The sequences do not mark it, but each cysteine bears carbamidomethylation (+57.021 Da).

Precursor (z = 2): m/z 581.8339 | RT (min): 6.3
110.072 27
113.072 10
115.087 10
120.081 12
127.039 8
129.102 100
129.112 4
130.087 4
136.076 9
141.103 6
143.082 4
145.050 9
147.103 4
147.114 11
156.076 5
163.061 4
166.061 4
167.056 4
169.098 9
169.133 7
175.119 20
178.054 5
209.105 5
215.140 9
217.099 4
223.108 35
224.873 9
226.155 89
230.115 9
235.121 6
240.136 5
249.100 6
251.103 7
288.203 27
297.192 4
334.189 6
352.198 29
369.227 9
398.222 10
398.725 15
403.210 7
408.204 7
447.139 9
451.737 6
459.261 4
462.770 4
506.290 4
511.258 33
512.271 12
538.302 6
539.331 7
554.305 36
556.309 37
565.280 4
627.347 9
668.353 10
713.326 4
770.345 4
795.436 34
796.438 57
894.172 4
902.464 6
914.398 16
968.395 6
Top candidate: AAPKPAAPPAGSK (0.99)
Modifications: none
Chemical formula: C52H87N15O15
Theoretical neutral mass: 1161.6506 Da
Precursor error: +2.3 ppm
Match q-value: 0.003
Source protein: Central pair complex 1 (CPC1, Q6J4H1)
Position in protein: 737-749
Protein's organism: Chlamydomonas reinhardtii
Neutral mass: 1161.653 Da
Annotated peaks:
| m/z | ion |
|---|---|
| 147.114 | y1 +K |
| 459.261 | y5 |
| 556.309 | y6 +P |
| 627.347 | y7 +A |
| 795.436 | y9 +PA |
| 398.222 | y9²⁺ |
| 143.082 | b2 +AA |
| 240.136 | b3 +P |
| 129.102 | y1-H2O |
| 130.087 | y1-NH3 |
| 538.302 | y6-H2O |
| 115.087 | a2 |

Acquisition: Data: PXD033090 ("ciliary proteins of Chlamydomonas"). Derived from Chlamydomonas reinhardtii. Proteins were cut into peptides with trypsin. How were the spectra acquired? On Q Exactive HF, using HCD.